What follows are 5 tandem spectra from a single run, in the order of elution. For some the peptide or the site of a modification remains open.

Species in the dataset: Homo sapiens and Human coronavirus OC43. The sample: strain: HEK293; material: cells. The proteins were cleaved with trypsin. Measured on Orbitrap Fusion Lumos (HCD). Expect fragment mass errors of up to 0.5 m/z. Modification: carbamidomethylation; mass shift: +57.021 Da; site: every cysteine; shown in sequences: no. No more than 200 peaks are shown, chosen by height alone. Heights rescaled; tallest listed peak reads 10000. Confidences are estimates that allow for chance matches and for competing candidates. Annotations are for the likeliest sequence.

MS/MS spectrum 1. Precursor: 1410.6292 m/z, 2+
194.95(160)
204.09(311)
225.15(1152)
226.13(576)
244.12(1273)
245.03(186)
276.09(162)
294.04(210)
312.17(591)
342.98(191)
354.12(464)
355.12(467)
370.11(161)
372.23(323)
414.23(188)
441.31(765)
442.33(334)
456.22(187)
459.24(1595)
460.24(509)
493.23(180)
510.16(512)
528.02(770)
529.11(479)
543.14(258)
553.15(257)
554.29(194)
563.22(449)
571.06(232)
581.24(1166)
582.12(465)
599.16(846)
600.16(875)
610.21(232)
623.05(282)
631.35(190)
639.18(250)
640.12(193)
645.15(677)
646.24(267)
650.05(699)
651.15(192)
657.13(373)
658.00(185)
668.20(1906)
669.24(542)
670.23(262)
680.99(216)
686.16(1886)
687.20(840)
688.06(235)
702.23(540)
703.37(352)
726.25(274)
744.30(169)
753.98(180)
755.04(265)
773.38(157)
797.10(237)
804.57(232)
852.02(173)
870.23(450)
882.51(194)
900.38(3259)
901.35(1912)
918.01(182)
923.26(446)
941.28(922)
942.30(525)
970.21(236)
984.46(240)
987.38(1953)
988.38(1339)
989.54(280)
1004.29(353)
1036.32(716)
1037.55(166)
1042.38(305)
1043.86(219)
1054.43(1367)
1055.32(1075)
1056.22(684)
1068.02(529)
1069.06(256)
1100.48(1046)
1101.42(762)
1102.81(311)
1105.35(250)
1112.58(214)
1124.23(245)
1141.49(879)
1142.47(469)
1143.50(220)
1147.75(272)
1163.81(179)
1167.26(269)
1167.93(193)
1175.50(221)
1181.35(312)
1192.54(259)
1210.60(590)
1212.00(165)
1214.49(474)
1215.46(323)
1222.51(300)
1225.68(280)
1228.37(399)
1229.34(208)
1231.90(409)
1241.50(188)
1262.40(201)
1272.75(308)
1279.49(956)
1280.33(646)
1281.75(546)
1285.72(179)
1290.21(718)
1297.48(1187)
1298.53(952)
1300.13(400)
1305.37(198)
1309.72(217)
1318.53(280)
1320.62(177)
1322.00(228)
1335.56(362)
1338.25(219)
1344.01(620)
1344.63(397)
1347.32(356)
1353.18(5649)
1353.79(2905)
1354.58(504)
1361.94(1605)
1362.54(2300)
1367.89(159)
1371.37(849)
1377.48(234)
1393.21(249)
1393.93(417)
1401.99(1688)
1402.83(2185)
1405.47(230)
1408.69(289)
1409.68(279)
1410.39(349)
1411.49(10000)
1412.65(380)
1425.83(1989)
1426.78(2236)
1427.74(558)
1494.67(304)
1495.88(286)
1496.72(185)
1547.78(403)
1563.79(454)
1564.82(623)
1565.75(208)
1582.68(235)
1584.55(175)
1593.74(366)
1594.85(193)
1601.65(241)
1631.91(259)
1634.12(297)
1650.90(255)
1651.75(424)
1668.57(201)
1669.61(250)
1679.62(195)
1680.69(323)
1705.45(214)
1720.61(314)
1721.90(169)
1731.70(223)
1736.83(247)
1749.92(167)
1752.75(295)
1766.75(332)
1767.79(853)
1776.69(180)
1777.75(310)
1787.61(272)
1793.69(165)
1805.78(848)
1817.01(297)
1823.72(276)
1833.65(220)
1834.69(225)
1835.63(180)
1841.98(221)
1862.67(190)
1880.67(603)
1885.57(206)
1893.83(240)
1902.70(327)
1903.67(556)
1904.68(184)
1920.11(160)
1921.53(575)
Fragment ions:
* 244.12 = y2 +PK
* 372.23 = y3 +Q
* 459.24 = y4 +S
* 645.15 = y5 +W
* 702.23 = y6 +G
* 900.38 = y8 +PT
* 987.38 = y9 +S
* 1100.48 = y10 +L
* 1214.49 = y11 +N
* 1425.83 = y13 +PN
* 1679.62 = y15 +SS(+79.97)
* 1766.75 = y16 +S
* 1068.02 = y20^2
* 225.15 = b2 +SH
* 312.17 = b3 +S
* 528.02 = b5 +ES
* 599.16 = b6 +A
* 686.16 = b7 +S
* 870.23 = b9 +PS
* 941.28 = b10 +A
* 1054.43 = b11 +L
* 1141.49 = b12 +S
* 1720.61 = b17
* 1833.65 = b18 +L
* 354.12 = y3-H2O
* 355.12 = y3-NH3
* 1494.67 = y14-H3PO4
* 294.04 = b3-H2O
* 510.16 = b5-H2O
* 581.24 = b6-H2O
* 668.20 = b7-H2O
* 923.26 = b10-H2O
* 1036.32 = b11-H2O
* 1297.48 = b14-H3PO4
* 1377.48 = b14-H2O
* 1902.70 = b19-H2O
* 1903.67 = b19-NH3
* 460.24 = y4 isotope
* 582.12 = b6-H2O isotope
* 646.24 = y5 isotope
* 687.20 = b7 isotope
* 901.35 = y8 isotope
* 942.30 = b10 isotope
* 988.38 = y9 isotope
* 1055.32 = b11 isotope
* 1101.42 = y10 isotope
* 1142.47 = b12 isotope
* 1215.46 = y11 isotope
* 1298.53 = b14-H3PO4 isotope
* 1834.69 = b18 isotope
* 1904.68 = b19-NH3 isotope
Rank 1: SHSESASPSALSSS(+79.97)PNNLSPTGWSQPK [0.90]; or SHSESASPSALSS(+79.97)SPNNLSPTGWSQPK [0.05]
Calculated monoisotopic mass: 2819.2399 Da; Bond coverage: 19 of 26; Species: Homo sapiens; Stretches of unproven order: S1-H2, E4-S5, P8-S9, S13-S14, P15-N16, P20-T21, P26-K27

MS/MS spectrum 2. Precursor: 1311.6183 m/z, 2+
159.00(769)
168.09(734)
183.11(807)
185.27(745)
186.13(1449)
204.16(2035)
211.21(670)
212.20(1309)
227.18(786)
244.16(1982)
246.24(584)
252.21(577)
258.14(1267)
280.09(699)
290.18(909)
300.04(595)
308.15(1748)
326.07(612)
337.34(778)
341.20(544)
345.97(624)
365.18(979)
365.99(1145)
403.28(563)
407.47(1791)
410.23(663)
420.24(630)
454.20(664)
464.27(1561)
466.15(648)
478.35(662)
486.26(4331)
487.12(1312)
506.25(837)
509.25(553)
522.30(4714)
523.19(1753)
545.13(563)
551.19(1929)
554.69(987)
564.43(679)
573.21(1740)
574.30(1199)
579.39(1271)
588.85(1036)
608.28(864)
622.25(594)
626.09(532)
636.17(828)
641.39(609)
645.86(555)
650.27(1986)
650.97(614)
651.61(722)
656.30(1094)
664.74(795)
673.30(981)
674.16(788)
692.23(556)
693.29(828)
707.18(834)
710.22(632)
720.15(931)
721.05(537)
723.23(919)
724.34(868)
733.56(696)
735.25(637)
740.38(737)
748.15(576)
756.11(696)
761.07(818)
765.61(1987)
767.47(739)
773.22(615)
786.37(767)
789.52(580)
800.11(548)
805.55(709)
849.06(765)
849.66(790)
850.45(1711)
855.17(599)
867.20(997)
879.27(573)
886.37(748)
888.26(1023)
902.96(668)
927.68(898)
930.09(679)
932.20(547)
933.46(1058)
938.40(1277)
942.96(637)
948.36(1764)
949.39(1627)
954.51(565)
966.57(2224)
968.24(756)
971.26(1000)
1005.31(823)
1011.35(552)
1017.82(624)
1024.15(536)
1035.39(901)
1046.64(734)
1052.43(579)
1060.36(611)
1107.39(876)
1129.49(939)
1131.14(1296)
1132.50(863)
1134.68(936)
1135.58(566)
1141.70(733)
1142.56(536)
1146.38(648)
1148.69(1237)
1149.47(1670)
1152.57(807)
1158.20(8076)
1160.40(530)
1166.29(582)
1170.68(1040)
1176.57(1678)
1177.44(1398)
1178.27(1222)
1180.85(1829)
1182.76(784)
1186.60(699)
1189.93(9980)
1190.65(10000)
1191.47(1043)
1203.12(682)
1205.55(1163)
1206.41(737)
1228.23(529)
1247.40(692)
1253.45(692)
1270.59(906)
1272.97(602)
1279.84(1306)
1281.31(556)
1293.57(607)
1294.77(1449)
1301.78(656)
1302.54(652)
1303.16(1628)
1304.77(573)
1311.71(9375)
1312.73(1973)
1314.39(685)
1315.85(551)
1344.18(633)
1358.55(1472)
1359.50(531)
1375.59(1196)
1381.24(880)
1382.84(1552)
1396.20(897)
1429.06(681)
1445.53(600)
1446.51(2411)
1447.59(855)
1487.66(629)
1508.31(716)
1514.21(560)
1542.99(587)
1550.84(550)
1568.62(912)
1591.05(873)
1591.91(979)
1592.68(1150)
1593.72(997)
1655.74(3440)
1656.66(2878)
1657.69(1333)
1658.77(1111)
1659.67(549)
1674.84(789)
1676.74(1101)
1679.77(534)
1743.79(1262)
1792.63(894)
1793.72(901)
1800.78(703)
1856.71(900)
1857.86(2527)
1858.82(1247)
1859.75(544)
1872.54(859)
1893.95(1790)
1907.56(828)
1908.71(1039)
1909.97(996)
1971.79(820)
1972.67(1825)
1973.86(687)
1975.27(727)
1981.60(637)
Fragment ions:
* 486.26 = y4
* 573.21 = y5 +S
* 720.15 = y6 +M(+15.99)
* 1035.39 = y9 +SVE
* 1358.55 = y11 +CY
* 1445.53 = y12 +S
* 1655.74 = y14 +PI
* 1856.71 = y17 +GGS
* 1971.79 = y18 +D
* 1189.93 = y22^2
* 244.16 = b2 +WG
* 341.20 = b3 +P
* 551.19 = b5 +PL
* 650.27 = b6 +V
* 765.61 = b7 +D
* 879.27 = b9 +GG
* 966.57 = b10 +S
* 1176.57 = b12 +PI
* 258.14 = y2-H2O
* 420.24 = b4-H2O
* 1568.62 = b15-H2O
* 410.23 = a4
* 622.25 = a6
* 938.40 = a10
* 948.36 = y8 or b10-H2O
* 487.12 = y4 isotope
* 721.05 = y6 isotope
* 1177.44 = b12 isotope
* 1359.50 = y11 isotope
* 1656.66 = y14 isotope
Rank 1: WGPPLVDGGSPISCYSVEM(+15.99)SPIEK at M+1 [0.99]
Calculated monoisotopic mass: 2620.2189 Da; Bond coverage: 13 of 23; Species: Homo sapiens; Stretches of unproven order: W1-G2, P4-L5, P11-I12, C14-Y15, S16-E18, P21-K24

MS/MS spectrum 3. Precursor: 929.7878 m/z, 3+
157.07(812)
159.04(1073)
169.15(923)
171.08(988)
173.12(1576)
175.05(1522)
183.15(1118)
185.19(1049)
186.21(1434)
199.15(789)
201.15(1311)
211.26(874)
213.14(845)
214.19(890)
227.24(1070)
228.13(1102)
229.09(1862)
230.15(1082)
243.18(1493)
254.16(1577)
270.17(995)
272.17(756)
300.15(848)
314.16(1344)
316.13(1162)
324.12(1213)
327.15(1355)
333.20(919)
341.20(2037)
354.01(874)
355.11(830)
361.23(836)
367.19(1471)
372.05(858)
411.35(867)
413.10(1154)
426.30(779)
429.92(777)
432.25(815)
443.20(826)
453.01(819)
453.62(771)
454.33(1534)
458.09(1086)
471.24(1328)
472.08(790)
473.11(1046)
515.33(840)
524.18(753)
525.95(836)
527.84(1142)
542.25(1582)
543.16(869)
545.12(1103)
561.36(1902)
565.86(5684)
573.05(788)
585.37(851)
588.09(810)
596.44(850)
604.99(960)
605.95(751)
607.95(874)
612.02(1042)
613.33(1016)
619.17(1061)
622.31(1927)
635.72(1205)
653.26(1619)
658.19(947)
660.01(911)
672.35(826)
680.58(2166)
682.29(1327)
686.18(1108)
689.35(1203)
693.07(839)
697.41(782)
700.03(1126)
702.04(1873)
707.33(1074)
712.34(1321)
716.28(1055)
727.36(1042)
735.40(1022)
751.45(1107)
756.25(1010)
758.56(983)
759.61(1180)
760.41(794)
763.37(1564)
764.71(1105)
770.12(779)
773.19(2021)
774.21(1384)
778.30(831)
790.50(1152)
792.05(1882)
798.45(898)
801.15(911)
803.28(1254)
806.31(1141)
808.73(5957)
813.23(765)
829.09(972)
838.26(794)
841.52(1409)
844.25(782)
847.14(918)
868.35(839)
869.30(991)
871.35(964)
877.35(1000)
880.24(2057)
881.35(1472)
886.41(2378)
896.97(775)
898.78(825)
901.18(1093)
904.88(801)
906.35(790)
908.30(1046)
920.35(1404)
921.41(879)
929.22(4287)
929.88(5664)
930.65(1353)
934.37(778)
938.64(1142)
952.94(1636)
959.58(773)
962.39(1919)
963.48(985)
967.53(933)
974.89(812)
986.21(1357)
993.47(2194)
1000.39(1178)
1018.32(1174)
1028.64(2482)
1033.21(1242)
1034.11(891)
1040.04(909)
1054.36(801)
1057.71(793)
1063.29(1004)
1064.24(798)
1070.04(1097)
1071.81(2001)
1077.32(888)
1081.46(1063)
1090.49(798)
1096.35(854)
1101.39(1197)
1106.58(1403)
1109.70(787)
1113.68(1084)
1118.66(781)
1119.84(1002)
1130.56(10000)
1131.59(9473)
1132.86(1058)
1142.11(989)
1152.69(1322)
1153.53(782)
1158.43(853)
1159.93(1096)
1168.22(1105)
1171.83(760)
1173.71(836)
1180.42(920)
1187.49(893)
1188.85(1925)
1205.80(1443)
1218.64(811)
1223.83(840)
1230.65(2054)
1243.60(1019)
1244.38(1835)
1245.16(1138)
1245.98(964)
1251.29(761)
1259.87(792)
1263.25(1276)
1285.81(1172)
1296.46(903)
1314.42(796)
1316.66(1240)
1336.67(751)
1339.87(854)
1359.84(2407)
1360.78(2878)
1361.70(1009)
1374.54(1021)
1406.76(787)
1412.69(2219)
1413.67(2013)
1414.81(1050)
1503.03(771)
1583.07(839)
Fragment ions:
* 333.20 = y3 +GEK
* 432.25 = y4 +V
* 561.36 = y5 +E
* 790.50 = y7 +QT
* 962.39 = y9 +GD
* 1130.56 = y11 +PA
* 565.86 = y11^2
* 1243.60 = y12 +L
* 229.09 = b2 +EV
* 471.24 = b4 +LE
* 542.25 = b5 +A
* 886.41 = b8 +CAL
* 1000.39 = b9 +N
* 1230.65 = b11 +DD
* 829.09 = b15^2
* 1063.29 = b20^2
* 770.12 = y15-H2O^2
* 524.18 = b5-H2O
* 201.15 = a2
* 314.16 = a3
* 963.48 = y9 isotope
Rank 1: EVLEACALNDDLSILPAGDQTEVGEK at M+1 [0.98]
Calculated monoisotopic mass: 2785.3328 Da; Bond coverage: 14 of 25; Species: Homo sapiens; Stretches of unproven order: E1-V2, L3-E4, C6-L8, L12-I14, P16-A17, G18-D19, G24-K26

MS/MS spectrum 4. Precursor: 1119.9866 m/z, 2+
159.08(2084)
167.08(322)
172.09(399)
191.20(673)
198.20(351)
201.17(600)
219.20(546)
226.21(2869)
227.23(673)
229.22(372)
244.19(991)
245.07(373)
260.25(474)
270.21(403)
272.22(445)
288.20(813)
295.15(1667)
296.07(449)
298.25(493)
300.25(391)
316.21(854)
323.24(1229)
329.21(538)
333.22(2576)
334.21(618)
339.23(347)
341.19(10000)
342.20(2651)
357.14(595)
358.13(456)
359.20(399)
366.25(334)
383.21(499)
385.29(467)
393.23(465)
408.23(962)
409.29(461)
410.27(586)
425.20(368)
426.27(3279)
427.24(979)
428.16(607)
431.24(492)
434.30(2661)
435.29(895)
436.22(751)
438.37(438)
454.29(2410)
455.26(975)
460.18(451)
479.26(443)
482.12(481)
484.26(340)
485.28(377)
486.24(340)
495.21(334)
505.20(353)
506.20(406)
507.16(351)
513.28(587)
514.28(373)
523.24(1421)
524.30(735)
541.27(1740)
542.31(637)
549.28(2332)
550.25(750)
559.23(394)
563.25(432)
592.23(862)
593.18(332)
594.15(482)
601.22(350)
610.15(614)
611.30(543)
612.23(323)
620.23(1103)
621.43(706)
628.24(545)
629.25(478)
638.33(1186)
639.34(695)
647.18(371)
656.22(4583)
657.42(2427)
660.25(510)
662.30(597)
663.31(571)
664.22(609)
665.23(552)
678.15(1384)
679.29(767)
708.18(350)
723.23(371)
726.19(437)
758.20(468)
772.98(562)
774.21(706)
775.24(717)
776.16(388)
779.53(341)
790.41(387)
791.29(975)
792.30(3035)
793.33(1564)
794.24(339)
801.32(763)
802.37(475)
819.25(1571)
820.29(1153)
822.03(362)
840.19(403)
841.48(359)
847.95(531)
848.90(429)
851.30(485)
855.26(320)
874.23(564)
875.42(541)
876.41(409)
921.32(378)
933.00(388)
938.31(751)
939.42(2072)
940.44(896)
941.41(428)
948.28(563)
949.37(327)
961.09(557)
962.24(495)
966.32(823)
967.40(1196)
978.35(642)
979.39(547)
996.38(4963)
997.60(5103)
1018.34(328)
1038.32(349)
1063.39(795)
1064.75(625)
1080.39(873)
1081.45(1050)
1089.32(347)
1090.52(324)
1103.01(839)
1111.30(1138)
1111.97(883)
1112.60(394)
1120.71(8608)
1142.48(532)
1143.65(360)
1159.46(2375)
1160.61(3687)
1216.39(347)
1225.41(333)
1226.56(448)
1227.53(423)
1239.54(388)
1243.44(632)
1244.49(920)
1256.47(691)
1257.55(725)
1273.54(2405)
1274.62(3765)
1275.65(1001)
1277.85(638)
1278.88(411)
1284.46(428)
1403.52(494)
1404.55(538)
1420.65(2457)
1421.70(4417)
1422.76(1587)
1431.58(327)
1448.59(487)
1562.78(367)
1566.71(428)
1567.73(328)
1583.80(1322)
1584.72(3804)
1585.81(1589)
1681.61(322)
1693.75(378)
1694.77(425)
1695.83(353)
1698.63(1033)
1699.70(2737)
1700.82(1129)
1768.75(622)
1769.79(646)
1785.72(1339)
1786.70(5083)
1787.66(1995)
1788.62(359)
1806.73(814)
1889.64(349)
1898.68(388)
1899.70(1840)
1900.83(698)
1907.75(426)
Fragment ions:
* 333.22 = y2 +WK
* 434.30 = y3 +T
* 549.28 = y4 +D
* 792.30 = y6 +NE
* 939.42 = y7 +F
* 996.38 = y8 +G
* 1159.46 = y9 +Y
* 1273.54 = y10 +N
* 1420.65 = y11 +F
* 1583.80 = y12 +Y
* 1698.63 = y13 +D
* 1785.72 = y14 +S
* 226.21 = b3 +PGA
* 341.19 = b4 +D
* 454.29 = b5 +L
* 541.27 = b6 +S
* 656.22 = b7 +D
* 819.25 = b8 +Y
* 966.32 = b9 +F
* 1080.39 = b10 +N
* 316.21 = y2-NH3
* 1142.48 = y9-NH3
* 1566.71 = y12-NH3
* 1768.75 = y14-NH3
* 323.24 = b4-H2O
* 523.24 = b6-H2O
* 638.33 = b7-H2O
* 801.32 = b8-H2O
* 1226.56 = b11-NH3
* 198.20 = a3
* 426.27 = a5
* 513.28 = a6
* 791.29 = a8
* 1111.30 = precursor-H2O^2
* 1111.97 = precursor-NH3^2
* 159.08 = immonium W
* 435.29 = y3 isotope
* 455.26 = b5 isotope
* 542.31 = b6 isotope
* 550.25 = y4 isotope
* 793.33 = y6 isotope
* 940.44 = y7 isotope
* 1143.65 = y9-NH3 isotope
* 1227.53 = b11-NH3 isotope
* 1567.73 = y12-NH3 isotope
* 1769.79 = y14-NH3 isotope
Rank 1: PGADLSDYFNYGFNEDTWK [0.99]
Calculated monoisotopic mass: 2237.9542 Da; Bond coverage: 14 of 18; Species: Homo sapiens; Stretches of unproven order: P1-A3, N14-E15, W18-K19

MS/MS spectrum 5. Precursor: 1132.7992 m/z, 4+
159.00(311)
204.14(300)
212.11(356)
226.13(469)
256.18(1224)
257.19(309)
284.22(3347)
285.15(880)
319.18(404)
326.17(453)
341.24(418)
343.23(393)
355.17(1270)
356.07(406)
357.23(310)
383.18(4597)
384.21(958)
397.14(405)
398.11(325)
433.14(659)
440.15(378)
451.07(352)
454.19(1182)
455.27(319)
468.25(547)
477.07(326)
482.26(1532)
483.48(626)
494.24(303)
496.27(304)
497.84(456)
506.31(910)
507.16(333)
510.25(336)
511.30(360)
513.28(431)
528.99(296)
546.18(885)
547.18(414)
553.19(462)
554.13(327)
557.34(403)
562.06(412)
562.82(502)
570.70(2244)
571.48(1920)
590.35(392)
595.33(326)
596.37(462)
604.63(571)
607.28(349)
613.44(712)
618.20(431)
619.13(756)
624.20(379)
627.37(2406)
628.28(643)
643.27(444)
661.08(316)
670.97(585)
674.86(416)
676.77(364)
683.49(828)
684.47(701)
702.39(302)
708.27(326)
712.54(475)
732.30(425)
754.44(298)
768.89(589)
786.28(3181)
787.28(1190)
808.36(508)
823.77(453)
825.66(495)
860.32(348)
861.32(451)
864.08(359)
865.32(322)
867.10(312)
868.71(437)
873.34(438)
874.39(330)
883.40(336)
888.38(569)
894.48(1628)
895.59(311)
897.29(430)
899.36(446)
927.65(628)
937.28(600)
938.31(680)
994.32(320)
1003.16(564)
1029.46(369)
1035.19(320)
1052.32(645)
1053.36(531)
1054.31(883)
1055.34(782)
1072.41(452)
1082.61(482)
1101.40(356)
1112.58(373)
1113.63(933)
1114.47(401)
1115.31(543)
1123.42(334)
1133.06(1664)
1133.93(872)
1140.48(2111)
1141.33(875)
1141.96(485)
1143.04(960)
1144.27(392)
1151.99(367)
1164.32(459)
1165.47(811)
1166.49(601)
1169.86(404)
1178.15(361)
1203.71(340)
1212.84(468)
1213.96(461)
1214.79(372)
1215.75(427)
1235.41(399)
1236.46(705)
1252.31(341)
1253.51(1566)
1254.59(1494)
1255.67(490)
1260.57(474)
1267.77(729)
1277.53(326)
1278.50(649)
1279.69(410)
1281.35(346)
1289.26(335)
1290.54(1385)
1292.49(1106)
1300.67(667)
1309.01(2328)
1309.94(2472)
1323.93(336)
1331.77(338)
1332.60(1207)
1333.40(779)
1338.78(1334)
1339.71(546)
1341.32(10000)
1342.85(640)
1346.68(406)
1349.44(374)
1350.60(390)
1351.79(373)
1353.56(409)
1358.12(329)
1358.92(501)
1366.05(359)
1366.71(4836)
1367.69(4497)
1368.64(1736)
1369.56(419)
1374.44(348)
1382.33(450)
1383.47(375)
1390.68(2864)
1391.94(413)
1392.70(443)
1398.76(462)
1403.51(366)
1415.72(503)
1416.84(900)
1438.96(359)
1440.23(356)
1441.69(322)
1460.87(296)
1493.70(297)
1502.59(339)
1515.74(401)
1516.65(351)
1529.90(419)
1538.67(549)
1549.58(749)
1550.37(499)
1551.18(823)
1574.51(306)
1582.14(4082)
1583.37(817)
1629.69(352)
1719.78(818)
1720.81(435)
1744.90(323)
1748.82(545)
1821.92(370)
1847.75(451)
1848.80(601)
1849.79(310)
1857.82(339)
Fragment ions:
* 319.18 = y3 +GDK
* 433.14 = y4 +N
* 546.18 = y5 +L
* 808.36 = y7 +M(+15.99)D
* 937.28 = y8 +E
* 1052.32 = y9 +D
* 1165.47 = y10 +I
* 1278.50 = y11 +L
* 1415.72 = y12 +H
* 1857.82 = y16
* 1292.49 = y23^2
* 894.48 = y24^3 +P
* 786.28 = b7
* 883.40 = b8 +P
* 506.31 = b9^2 +Q
* 1140.48 = b10 +E
* 570.70 = b10^2
* 1253.51 = b11 +L
* 627.37 = b11^2
* 1366.71 = b12 +L
* 1748.82 = b15 +PWV
* 159.00 = immonium W
* 547.18 = y5 isotope
* 787.28 = b7 isotope
* 1053.36 = y9 isotope
* 1141.33 = b10 isotope
* 1166.49 = y10 isotope
* 1254.59 = b11 isotope
* 1279.69 = y11 isotope
* 1367.69 = b12 isotope
Rank 1: DNDGRLDPQELLPWVVPNNQGIAQEEALHLIDEM(+15.99)DLNGDK at M+1 [0.25]; or DNDGRLDPQELLPWVVPN(+0.98)NQGIAQEEALHLIDEM(+15.99)DLNGDK [0.25]; or DNDGRLDPQELLPWVVPNN(+0.98)QGIAQEEALHLIDEM(+15.99)DLNGDK [0.20]; or DNDGRLDPQELLPWVVPNNQ(+0.98)GIAQEEALHLIDEM(+15.99)DLNGDK [0.10]
Species: Homo sapiens